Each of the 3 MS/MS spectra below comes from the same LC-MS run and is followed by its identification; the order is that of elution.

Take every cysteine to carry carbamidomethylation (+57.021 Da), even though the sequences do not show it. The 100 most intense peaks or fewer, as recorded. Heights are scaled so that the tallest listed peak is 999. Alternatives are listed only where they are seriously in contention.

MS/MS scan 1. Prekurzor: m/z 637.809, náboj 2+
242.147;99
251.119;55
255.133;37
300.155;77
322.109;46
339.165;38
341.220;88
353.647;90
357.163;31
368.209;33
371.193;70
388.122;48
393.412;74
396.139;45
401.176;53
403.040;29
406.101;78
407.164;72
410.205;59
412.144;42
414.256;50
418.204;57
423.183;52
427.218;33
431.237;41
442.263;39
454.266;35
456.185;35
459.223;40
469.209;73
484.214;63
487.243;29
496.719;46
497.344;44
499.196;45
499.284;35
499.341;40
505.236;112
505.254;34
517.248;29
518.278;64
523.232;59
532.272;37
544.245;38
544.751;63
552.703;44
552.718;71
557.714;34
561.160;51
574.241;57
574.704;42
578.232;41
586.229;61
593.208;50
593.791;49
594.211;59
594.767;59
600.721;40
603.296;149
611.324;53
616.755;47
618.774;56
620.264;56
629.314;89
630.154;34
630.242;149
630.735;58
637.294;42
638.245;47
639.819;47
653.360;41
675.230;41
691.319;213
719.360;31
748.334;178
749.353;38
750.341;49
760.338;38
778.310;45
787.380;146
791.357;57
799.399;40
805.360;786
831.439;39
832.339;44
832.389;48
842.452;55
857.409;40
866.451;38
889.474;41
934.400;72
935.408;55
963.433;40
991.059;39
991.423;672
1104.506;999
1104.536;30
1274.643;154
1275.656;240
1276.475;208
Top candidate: AVLGEGGWSQDR
Confidence: confident, 99%
Chemical formula: C54H83N17O19
Residues whose order the peaks leave open: A1-V2, Q10-R12
Marked peaks: 418.204: y3, 505.236: y4, 691.319: y5, 748.334: y6, 805.360: y7, 934.400: y8, 991.423: y9, 1104.506: y10, 341.220: b4, 857.409: b9, 401.176: y3-17, 544.245: y10-17^2, 300.155: internal LGE, 935.408: y8 13C

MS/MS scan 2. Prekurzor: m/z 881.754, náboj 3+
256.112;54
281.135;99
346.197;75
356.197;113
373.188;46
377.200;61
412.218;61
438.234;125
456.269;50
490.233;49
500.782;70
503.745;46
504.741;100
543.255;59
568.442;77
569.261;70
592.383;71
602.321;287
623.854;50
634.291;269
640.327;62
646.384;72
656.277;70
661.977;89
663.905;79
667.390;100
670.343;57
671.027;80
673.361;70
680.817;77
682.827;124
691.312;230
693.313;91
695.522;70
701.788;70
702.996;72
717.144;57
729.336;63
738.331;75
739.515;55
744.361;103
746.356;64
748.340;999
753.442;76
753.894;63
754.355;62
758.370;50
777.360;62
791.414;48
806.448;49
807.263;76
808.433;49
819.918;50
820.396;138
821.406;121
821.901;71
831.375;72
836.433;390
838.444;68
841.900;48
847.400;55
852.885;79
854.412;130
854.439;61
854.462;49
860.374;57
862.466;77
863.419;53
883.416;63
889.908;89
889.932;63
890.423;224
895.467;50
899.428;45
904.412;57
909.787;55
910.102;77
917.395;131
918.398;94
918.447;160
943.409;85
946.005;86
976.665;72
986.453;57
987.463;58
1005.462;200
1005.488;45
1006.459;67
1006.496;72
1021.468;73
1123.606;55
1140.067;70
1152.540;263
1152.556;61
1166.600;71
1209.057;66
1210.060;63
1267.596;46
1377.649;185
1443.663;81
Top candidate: LNGAVFAYSIDDPQFSAVGGGSNSNR
Confidence: confident, 99%
Chemical formula: C114H171N33O40
Residues whose order the peaks leave open: L1-A4, V5-F6, S9-D12, P13-Q14, G21-S22, N23-R26
Marked peaks: 490.233: y4, 634.291: y6, 691.312: y7, 748.340: y8, 847.400: y9, 918.447: y10, 1005.462: y11, 1152.540: y12, 1377.649: y14, 904.412: y18^2, 1021.468: y20^2, 356.197: b4, 602.321: b6, 673.361: b7, 836.433: b8, 987.463: y11-18, 680.817: y14-17^2, 738.331: y15-17^2, 438.234: b5-17, 808.433: a8, 373.188: internal PQF, 1006.459: y11 13C

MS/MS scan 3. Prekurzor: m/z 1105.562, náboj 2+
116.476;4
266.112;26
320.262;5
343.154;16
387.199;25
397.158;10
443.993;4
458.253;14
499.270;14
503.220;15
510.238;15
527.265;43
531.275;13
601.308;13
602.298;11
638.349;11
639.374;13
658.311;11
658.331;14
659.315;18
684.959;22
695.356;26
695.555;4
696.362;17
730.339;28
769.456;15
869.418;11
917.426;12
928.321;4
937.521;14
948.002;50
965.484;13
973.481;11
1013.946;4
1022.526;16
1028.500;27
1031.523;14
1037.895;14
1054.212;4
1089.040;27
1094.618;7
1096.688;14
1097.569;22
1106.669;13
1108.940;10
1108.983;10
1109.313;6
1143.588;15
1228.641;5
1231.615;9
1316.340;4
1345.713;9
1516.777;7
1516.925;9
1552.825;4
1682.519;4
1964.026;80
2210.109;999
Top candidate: MNAPIPASSLSILDAAGVDPDR
Confidence: probable, 90%
Chemical formula: C94H156N26O33S
Residues whose order the peaks leave open: M1-I5, P6-A7, L10-I12, L13-A16, G17-D19, P20-R22
Marked peaks: 387.199: y3, 658.311: y6, 1028.500: y10, 527.265: b5, 695.356: b7, 869.418: b9, 1031.523: y21-17^2, 397.158: b4-17, 510.238: b5-17, 965.484: b10-17, 499.270: a5, 2210.109: precursor, 696.362: b7 13C

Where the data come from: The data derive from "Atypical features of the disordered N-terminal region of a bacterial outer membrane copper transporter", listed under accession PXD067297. Taxon: Caulobacter vibrioides NA1000. Experimental condition: strain: NA1000; medium: PYE. Proteolytic enzyme: trypsin. Source instrument: timsTOF Pro.